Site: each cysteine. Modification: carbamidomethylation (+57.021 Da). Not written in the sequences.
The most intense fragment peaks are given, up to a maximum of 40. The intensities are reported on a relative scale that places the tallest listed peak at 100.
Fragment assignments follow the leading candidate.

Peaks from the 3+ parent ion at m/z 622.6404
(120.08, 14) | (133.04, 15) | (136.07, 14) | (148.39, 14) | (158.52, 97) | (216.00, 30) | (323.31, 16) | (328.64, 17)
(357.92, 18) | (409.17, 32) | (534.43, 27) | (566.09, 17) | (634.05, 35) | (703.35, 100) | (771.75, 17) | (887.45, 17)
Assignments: b6 (703.35); STGY internal (409.17); immonium Y (136.07)
Call: AIM(+15.99)ELERSTGYHLDSK
Probability: 0.60
Lower-ranked matches: anything else - 0.40
Precursor neutral mass: 1864.899 Da

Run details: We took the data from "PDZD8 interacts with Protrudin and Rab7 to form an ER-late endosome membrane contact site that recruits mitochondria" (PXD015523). The material is from Homo sapiens. Sample conditions: strain: HCT116; material: cells; treatment: DSP crosslinking; extract: immunoprecipitation, on-bead tryptic digest. Proteolysis: trypsin. Tandem mass spectra were obtained on Q Exactive Plus. Processing: isotope clusters collapsed and converted to charge 1; other peaks left as measured.